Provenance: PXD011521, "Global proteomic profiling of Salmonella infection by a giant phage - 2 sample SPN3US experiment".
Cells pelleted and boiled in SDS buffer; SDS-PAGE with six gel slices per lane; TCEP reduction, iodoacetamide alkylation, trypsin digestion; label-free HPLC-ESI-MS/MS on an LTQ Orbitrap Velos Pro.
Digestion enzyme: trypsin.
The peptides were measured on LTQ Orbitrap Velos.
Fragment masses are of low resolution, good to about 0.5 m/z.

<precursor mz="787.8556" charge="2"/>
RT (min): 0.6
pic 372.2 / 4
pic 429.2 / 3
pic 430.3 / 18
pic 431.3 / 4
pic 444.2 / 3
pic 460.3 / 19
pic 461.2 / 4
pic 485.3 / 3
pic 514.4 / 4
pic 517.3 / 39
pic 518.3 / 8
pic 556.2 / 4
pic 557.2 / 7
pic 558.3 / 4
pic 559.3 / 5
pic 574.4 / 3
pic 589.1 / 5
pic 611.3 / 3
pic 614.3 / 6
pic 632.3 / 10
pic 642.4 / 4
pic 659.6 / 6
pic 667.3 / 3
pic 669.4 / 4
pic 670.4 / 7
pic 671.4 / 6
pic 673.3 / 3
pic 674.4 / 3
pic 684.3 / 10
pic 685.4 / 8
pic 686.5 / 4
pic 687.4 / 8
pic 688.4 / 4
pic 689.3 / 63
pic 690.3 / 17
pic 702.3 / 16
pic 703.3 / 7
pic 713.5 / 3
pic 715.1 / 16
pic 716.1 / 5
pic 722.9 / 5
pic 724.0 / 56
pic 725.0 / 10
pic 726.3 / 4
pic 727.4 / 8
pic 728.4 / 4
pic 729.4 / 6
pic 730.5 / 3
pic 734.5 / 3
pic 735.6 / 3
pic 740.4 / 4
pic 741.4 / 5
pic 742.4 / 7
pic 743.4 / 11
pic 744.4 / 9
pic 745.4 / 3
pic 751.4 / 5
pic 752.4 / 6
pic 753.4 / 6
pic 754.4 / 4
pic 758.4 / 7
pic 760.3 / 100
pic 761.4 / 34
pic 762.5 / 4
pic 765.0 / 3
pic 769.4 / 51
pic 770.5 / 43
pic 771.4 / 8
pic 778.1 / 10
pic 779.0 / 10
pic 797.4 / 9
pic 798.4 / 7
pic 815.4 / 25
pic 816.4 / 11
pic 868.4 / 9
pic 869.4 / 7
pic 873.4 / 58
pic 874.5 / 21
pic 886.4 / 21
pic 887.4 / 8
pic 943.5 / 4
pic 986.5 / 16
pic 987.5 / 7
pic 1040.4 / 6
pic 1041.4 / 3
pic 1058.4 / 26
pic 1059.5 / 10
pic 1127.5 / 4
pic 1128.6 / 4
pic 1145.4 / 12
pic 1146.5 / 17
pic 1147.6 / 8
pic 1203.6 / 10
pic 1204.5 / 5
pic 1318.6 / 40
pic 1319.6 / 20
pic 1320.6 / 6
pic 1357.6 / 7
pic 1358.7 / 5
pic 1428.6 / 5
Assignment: GAQN[+0.9840]GC[+57.0215]IIAGDSPDAK - 95%
Monoisotopic mass: 1573.7042 Da; Precursor error: -4.8 ppm; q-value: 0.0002; Order not fixed by the main ion series: G1-A2, P13-D14, A15-K16
Marked peaks: 429.2 -> b5, 430.3 -> y4, 431.3 -> y4 M+1, 517.3 -> y5, 518.3 -> y5 M+1, 589.1 -> b6, 614.3 -> y6-H2O, 632.3 -> y6, 684.3 -> b7-H2O, 689.3 -> y7, 690.3 -> y7 M+1, 702.3 -> b7, 703.3 -> b7 M+1, 724.0 -> y14^2, 742.4 -> y8-H2O, 743.4 -> y8-NH3, 760.3 -> y8, 761.4 -> y8 M+1, 779.0 -> parent-H2O^2, 797.4 -> b8-H2O, 815.4 -> b8, 816.4 -> b8 M+1, 868.4 -> b9-H2O, 873.4 -> y9, 874.5 -> y9 M+1, 886.4 -> b9, 887.4 -> b9 M+1, 943.5 -> b10, 986.5 -> y10, 987.5 -> y10 M+1, 1040.4 -> b11-H2O, 1058.4 -> b11, 1059.5 -> b11 M+1, 1127.5 -> b12-H2O, 1145.4 -> b12, 1146.5 -> y11, 1147.6 -> y11 M+1, 1203.6 -> y12, 1204.5 -> y12 M+1, 1318.6 -> y13, 1319.6 -> y13 M+1, 1357.6 -> b14, 1358.7 -> b14 M+1